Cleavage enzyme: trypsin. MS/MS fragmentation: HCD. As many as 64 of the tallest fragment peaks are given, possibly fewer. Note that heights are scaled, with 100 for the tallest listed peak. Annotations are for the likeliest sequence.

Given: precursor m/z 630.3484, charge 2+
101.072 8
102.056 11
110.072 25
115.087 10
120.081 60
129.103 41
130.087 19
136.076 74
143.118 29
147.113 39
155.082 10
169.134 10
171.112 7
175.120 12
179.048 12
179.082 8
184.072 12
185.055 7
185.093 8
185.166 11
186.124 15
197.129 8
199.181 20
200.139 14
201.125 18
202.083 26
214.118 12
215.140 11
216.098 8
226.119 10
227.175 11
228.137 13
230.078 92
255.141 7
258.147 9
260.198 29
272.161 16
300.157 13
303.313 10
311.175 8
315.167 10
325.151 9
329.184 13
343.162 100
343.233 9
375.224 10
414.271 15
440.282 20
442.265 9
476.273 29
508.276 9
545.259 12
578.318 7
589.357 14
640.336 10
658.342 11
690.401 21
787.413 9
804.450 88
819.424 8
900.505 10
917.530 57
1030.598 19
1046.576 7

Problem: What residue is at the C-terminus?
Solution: K, that is, lysine.

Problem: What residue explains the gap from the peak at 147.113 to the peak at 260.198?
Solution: For a gap of 113.085, the match is leucine or isoleucine (L/I), with residue mass 113.084.

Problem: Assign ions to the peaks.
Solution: 147.11 (y1); 260.20 (y2); 375.22 (y3); 476.27 (y4); 589.36 (y5); 690.40 (y6); 804.45 (y7); 917.53 (y8); 230.08 (b2); 343.16 (b3); 129.10 (y1-H2O); 130.09 (y1-NH3); 900.51 (y8-NH3); 325.15 (b3-H2O); 202.08 (a2); 315.17 (a3); 197.13 (TI-H2O internal); 199.18 (LI-CO internal); 200.14 (IN-CO internal); 215.14 (TI internal); 216.10 (NT internal); 227.18 (LI internal); 228.14 (IN internal); 311.18 (INT-H2O internal); 329.18 (INT internal); 442.27 (LINT internal)

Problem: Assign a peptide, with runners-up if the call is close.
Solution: NDLINTITDIK (99%)